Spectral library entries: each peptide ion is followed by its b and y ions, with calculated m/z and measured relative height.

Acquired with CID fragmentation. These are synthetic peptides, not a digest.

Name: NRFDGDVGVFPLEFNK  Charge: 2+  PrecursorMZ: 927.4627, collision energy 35
(408.224 12) (y(3));
(418.220 1) (b(3));
(533.247 41) (b(4));
(537.267 8) (y(4));
(590.268 1) (b(5));
(602.791 6) (b(11)++);
(632.832 2) (y(11)++);
(650.351 4) (y(5));
(705.295 73) (b(6));
(723.854 3) (b(13)++);
(747.404 72) (y(6));
(792.391 5) (y(14)++);
(797.388 2) (b(14)++);
(804.363 15) (b(7));
(854.410 3) (b(15)++);
(861.385 9) (b(8));
(870.441 3) (y(15)++);
(894.472 54) (y(7));
(960.453 53) (b(9));
(993.540 3) (y(8));
(1050.562 15) (y(9));
(1107.522 100) (b(10));
(1149.630 59) (y(10));
(1204.575 2) (b(11));
(1264.657 2) (y(11));
(1317.659 16) (b(12));
(1321.679 34) (y(12));
(1436.706 2) (y(13));
(1446.701 26) (b(13));
(1583.774 3) (y(14));
(1593.770 11) (b(14));
(1707.812 5) (b(15))

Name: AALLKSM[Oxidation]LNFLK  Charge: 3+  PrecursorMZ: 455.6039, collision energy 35
(143.081 6) (b(2));
(147.113 3) (y(1));
(256.166 10) (b(3));
(260.197 5) (y(2));
(261.158 2) (y(4)++);
(292.692 3) (b(6)++);
(369.250 6) (b(4));
(407.265 5) (y(3));
(422.752 3) (b(8)++);
(434.733 11) (y(7)++);
(479.773 2) (b(9)++);
(498.781 30) (y(8)++);
(521.308 3) (y(4));
(553.307 4) (b(10)++);
(555.323 55) (y(9)++);
(609.849 4) (b(11)++);
(611.865 100) (y(10)++);
(634.392 2) (y(5));
(647.384 13) (y(11)++)

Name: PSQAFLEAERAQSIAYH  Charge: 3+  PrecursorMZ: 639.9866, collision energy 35
(185.092 2) (b(2));
(313.151 9) (b(3));
(319.140 10) (y(2));
(384.188 10) (b(4));
(390.177 10) (y(3));
(473.249 10) (y(8)++);
(503.261 7) (y(4));
(531.256 8) (b(5));
(537.770 5) (y(9)++);
(565.285 8) (b(10)++);
(573.289 42) (y(10)++);
(590.293 9) (y(5));
(600.804 6) (b(11)++);
(644.340 2) (b(6));
(664.833 10) (b(12)++);
(694.352 55) (y(12)++);
(708.349 11) (b(13)++);
(718.352 4) (y(6));
(764.891 3) (b(14)++);
(767.886 94) (y(13)++);
(773.383 7) (b(7));
(789.389 5) (y(7));
(800.410 16) (b(15)++);
(803.405 100) (y(14)++);
(844.420 3) (b(8));
(867.434 89) (y(15)++);
(881.942 15) (b(16)++);
(910.950 82) (y(16)++);
(945.490 3) (y(8));
(973.463 2) (b(9));
(1129.564 1) (b(10));
(1145.570 3) (y(10));
(1200.601 1) (b(11));
(1415.691 1) (b(13))

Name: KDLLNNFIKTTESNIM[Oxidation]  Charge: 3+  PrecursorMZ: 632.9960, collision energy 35
(279.137 12) (y(2));
(480.212 12) (y(4));
(709.388 38) (b(12)++);
(710.303 12) (y(6));
(752.904 12) (b(13)++);
(809.925 100) (b(14)++);
(811.350 44) (y(7));
(866.467 6) (b(15)++);
(958.536 19) (b(8))

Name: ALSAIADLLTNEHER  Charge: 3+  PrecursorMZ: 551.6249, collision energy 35
(185.128 4) (b(2));
(343.198 2) (b(4));
(393.180 2) (y(6)++);
(456.282 2) (b(5));
(506.265 2) (y(8)++);
(563.778 2) (y(9)++);
(599.297 11) (y(10)++);
(655.839 9) (y(11)++);
(691.357 4) (y(12)++);
(734.873 100) (y(13)++)

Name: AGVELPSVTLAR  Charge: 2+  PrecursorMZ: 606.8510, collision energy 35
(228.134 3) (b(3));
(246.156 1) (y(2));
(357.177 7) (b(4));
(359.240 1) (y(3));
(372.224 2) (y(7)++);
(428.766 1) (y(8)++);
(460.288 7) (y(4));
(470.261 36) (b(5));
(493.287 2) (y(9)++);
(542.822 4) (y(10)++);
(559.356 2) (y(5));
(567.314 2) (b(6));
(571.332 3) (y(11)++);
(646.388 2) (y(6));
(743.441 100) (y(7));
(753.414 4) (b(8));
(854.462 1) (b(9));
(856.525 14) (y(8));
(967.546 1) (b(10));
(985.568 9) (y(9))

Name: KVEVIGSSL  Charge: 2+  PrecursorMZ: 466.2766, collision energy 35
(132.102 1) (y(1));
(219.134 42) (y(2));
(228.171 2) (b(2));
(306.166 4) (y(3));
(357.213 13) (b(3));
(363.187 41) (y(4));
(400.729 11) (b(8)++);
(456.282 45) (b(4));
(476.271 32) (y(5));
(569.366 100) (b(5));
(575.340 13) (y(6));
(626.387 7) (b(6));
(704.383 5) (y(7));
(713.419 34) (b(7));
(800.451 34) (b(8))

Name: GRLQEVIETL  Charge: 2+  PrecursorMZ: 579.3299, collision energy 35
(233.150 26) (y(2));
(342.195 1) (b(6)++);
(362.192 23) (y(3));
(398.737 3) (b(7)++);
(455.272 8) (b(4));
(463.259 11) (b(8)++);
(475.276 16) (y(4));
(513.783 100) (b(9)++);
(584.315 3) (b(5));
(683.383 31) (b(6));
(703.387 3) (y(6));
(796.468 74) (b(7));
(925.510 55) (b(8));
(1026.558 7) (b(9))

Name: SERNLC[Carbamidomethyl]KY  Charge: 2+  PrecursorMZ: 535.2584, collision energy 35
(182.081 7) (y(1));
(217.082 2) (b(2));
(292.149 1) (y(4)++);
(300.659 2) (b(5)++);
(310.176 14) (y(2));
(373.183 5) (b(3));
(380.674 2) (b(6)++);
(427.221 14) (y(6)++);
(444.721 26) (b(7)++);
(470.207 9) (y(3));
(487.226 6) (b(4));
(491.742 1) (y(7)++);
(583.291 2) (y(4));
(600.310 34) (b(5));
(697.334 3) (y(5));
(760.341 100) (b(6));
(853.435 3) (y(6));
(888.436 15) (b(7))

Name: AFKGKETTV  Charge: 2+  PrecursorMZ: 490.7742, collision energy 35
(219.134 20) (y(2));
(320.182 2) (y(3));
(347.208 4) (b(3));
(381.721 99) (y(7)++);
(404.229 3) (b(4));
(432.235 32) (b(8)++);
(449.224 2) (y(4));
(455.256 36) (y(8)++);
(532.324 6) (b(5));
(577.319 4) (y(5));
(634.341 100) (y(6));
(661.367 6) (b(6));
(762.436 59) (y(7));
(863.462 6) (b(8))